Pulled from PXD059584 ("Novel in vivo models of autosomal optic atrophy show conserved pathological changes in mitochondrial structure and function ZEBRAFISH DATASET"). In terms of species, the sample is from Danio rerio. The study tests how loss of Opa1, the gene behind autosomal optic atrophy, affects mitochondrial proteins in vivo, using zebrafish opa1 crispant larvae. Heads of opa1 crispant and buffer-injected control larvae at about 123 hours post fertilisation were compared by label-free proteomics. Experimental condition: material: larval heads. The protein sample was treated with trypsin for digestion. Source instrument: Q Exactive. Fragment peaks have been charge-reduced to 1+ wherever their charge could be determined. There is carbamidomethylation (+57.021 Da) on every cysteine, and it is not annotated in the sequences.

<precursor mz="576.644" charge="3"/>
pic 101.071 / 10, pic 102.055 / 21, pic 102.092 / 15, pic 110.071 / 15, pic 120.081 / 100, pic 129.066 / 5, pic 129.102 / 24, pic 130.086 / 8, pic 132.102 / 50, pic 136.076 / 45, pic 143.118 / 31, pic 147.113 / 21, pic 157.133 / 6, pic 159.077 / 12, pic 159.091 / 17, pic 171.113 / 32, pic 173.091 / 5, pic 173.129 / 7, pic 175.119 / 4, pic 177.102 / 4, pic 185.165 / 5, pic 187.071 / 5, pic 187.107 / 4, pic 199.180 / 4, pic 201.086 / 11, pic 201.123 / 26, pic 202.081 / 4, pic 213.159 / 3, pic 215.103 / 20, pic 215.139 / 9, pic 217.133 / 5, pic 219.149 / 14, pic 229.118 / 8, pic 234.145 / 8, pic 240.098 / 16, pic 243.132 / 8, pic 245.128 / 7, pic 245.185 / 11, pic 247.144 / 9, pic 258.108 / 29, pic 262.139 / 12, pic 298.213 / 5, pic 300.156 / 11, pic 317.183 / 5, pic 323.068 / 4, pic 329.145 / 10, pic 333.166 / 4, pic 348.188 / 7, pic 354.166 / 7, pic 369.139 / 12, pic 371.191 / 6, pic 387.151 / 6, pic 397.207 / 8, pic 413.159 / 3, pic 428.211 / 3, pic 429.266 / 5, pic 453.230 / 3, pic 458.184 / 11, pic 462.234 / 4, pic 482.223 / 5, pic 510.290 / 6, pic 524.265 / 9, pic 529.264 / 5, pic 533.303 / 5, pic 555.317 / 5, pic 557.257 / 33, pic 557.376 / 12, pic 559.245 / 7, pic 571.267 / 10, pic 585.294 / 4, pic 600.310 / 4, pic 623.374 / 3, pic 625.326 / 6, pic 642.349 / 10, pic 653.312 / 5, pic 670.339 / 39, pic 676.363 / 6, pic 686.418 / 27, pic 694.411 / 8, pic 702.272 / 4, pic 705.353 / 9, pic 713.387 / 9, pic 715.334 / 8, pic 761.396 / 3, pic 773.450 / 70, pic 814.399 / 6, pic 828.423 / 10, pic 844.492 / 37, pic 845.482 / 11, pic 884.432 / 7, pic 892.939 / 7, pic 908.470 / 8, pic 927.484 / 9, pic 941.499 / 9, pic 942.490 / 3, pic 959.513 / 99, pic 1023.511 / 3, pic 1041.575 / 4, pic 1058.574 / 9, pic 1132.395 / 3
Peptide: VAEQELVDASERVGLL
Reliability: 99%
Competing matches: -
Modifications: none | Calculated monoisotopic mass: 1726.9101 Da | Intensity explained: 45% | Cleavages seen: 12 of 15 | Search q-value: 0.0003 | Precursor neutral mass: 1726.910 Da | Residues the ladder does not order: V1-A2, R12-G14
Annotated peaks: immonium Q = 101.071, immonium E = 102.055, y1 = 132.102, a2 = 143.118, b2 = 171.113, y2 = 245.185, b3 = 300.156, internal AEQ = 329.145, internal EQE-H2O = 369.139, internal QEL = 371.191, internal EQE = 387.151, b4 = 428.211, internal AEQE = 458.184, a5 = 529.264, b5 = 557.257, y5 = 557.376, y12-NH3^2+ = 642.349, b6-NH3 = 653.312, b6 = 670.339, y6 = 686.418, b13-NH3^2+ = 705.353, y7 = 773.450, y8 = 844.492, b8 = 884.432, y9-H2O = 941.499, y9-NH3 = 942.490, y9 = 959.513, y10 = 1058.574